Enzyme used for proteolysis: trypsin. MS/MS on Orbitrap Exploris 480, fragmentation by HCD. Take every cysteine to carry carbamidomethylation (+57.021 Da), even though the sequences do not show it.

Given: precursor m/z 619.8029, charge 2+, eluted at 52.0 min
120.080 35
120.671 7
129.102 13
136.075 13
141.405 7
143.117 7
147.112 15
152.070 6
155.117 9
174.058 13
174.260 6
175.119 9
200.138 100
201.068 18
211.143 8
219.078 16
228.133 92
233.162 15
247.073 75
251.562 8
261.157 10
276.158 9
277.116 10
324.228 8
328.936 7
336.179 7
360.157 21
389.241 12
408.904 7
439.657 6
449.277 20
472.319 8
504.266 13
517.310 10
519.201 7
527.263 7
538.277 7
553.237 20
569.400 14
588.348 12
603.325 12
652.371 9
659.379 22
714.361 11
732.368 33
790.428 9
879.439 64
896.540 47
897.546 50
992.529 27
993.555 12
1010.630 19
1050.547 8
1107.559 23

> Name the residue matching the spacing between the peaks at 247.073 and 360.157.
It works out to 113.084, which fits leucine or isoleucine (L/I) (residue mass 113.084).

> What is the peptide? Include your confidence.
#1 MDLFEVDLEK - 99%

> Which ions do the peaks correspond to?
b2 = 247.073, y7 = 879.439, immonium F = 120.080, y6 = 732.368, y8 = 992.529, y9 = 1107.559, b3 = 360.157, a2 = 219.078, y1 = 147.112, y1-H2O = 129.102, y4 = 504.266, y3 = 389.241, y5 = 603.325, y6-H2O = 714.361, y2 = 276.158

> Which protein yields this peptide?
Neurabin-1 (nab-1, H2KYW1), residues 258 to 267.

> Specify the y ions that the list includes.
y1, y2, y3, y4, y5, y6, y7, y8 and y9.

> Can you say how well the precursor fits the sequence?
theoretical_mz=619.8023; error=+1.0 ppm.